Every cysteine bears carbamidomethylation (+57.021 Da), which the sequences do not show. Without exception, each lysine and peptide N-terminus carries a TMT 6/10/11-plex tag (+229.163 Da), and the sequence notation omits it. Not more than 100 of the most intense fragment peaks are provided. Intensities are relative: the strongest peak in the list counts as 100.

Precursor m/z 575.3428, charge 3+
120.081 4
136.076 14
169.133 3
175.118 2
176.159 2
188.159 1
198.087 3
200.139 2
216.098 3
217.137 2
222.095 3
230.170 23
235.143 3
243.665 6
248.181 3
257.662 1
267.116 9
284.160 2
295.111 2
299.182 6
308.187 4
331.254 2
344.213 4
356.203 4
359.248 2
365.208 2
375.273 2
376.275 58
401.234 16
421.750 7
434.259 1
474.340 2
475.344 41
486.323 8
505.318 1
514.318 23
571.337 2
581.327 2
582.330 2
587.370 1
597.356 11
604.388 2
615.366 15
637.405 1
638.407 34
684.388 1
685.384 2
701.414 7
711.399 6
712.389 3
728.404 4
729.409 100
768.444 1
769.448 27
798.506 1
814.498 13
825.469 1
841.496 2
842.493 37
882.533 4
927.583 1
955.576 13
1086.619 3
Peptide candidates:
1) NGITNLLMYVK - 99%
Calculated mass: 1723.0108 Da | Explained intensity: 85% | Bond coverage: 10 of 10 | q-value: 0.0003 | Measured neutral mass: 1723.007 Da | Residues whose order the peaks leave open: none
Peak labels:
y1 +K 376.275
y2 +V 475.344
y3 +Y 638.407
y4 +M 769.448
y5 +L 882.533
b1 +N 344.213
b2 +G 401.234
b3 +I 514.318
b4 +T 615.366
b5 +N 729.409
b6 +L 842.493
b7 +L 955.576
b8 +M 1086.619
y1-NH3 359.248
b4-H2O 597.356
b5-H2O 711.399
b5-NH3 712.389
b6-NH3 825.469
a3 486.323
a4 587.370
a5 701.414
a6 814.498
a7 927.583
internal TN-H2O 198.087
internal TN 216.098
internal MY-CO 267.116
internal MY 295.111
imm. Y 136.076
cleaved tag 230.170

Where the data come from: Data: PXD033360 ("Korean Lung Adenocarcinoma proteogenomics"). Material from Homo sapiens was analysed. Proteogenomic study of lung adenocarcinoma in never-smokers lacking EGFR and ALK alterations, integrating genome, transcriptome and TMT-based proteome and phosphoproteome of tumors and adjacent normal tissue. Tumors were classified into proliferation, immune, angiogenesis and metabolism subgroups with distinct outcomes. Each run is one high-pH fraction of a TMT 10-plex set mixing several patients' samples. Recorded for this sample: material: lung tissue; clinical group: never-smoker lung adenocarcinoma without EGFR or ALK alteration; extract: tryptic peptides, high-pH reversed-phase fraction, global proteome; fraction: 5. Proteins were digested with trypsin. Data were collected with HCD fragmentation on Q Exactive.